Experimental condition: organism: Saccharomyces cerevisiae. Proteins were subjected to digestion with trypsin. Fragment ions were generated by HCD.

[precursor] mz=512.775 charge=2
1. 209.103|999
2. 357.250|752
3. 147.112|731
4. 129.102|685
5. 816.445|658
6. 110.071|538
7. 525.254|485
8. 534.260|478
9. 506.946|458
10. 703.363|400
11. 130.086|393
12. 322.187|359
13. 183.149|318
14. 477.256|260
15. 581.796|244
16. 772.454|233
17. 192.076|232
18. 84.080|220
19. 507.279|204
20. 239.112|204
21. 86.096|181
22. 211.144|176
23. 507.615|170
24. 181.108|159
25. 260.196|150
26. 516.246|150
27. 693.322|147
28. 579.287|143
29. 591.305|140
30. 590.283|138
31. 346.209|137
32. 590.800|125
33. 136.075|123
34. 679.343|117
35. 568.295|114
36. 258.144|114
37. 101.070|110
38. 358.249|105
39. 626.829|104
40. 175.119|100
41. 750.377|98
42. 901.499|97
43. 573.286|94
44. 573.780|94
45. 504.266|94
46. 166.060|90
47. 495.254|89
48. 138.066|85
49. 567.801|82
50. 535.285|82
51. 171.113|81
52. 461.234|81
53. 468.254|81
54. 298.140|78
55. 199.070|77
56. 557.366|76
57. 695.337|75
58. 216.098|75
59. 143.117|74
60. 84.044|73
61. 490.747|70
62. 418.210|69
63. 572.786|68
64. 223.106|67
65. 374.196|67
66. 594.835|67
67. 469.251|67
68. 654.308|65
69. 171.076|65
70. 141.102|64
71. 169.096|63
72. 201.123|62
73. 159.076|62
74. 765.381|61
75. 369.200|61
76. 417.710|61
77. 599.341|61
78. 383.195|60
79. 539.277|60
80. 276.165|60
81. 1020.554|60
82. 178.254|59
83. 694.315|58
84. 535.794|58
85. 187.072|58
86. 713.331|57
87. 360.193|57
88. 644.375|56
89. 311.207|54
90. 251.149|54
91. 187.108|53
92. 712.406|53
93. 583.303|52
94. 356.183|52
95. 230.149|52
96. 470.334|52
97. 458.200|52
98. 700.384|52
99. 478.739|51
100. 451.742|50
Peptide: AHLLEDAQK
Conf.: high
Not ruled out: none close
Elemental formula: C44H73N13O15
Backbone bonds with an ion: 8 of 8
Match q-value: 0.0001
Measured neutral mass: 1023.535 Da
Annotated peaks:
mz,ion
84.044,immonium E-H2O
84.080,immonium K-NH3
86.096,immonium L/I
101.070,immonium Q
110.071,immonium H
129.102,y1-H2O
130.086,y1-NH3
147.112,y1
181.108,a2
209.103,b2
258.144,y2-NH3
322.187,b3
346.209,y3
461.234,y4
468.254,y8-H2O 2+
477.256,y8 2+
504.266,prec-NH3 2+
590.283,y5
679.343,b6
703.363,y6
750.377,b7
816.445,y7
Further peaks fit a co-eluting peptide: HTTKPAESQSIPIK (3+, m/z 512.95): b2 239.112, y2 260.196, y3 357.250, y4 470.334, y5 557.366, y7 772.454, y8 901.499